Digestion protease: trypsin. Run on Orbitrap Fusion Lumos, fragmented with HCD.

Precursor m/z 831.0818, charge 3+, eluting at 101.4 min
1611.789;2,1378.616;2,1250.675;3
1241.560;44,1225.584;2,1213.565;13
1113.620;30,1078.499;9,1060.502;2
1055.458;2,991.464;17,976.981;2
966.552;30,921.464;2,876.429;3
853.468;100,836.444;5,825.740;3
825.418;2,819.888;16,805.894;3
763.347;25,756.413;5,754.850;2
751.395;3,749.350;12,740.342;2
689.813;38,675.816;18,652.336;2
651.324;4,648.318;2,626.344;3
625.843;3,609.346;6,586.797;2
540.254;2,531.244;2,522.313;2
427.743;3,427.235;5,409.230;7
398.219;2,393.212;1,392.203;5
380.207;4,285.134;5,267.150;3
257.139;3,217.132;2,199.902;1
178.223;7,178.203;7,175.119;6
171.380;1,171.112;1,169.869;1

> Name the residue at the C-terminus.
Arginine, i.e. R.

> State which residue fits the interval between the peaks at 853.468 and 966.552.
Difference 113.084, in line with leucine or isoleucine (L/I) (residue mass 113.084).

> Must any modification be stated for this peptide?
Negative.

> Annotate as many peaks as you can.
175.12 = y1 | 409.23 = y3 | 522.31 = y4 | 609.35 = y5 | 756.41 = y6 | 853.47 = y7 | 427.24 = y7++ | 966.55 = y8 | 1113.62 = y9 | 1250.68 = y10 | 625.84 = y10++ | 651.32 = b5 | 876.43 = b7 | 991.46 = b8 | 1078.50 = b9 | 1241.56 = b10 | 1378.62 = b11 | 689.81 = b11++ | 763.35 = b12++ | 819.89 = b13++ | 392.20 = y3-NH3 | 836.44 = y7-NH3 | 267.15 = a2 | 1213.57 = a10 | 257.14 = internal-HF-CO | 285.13 = internal-HF | 398.22 = internal-HFL | 626.34 = y10++ iso1

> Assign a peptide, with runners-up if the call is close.
FFAREPQDSYHFLPFSLPHR
Reliability: high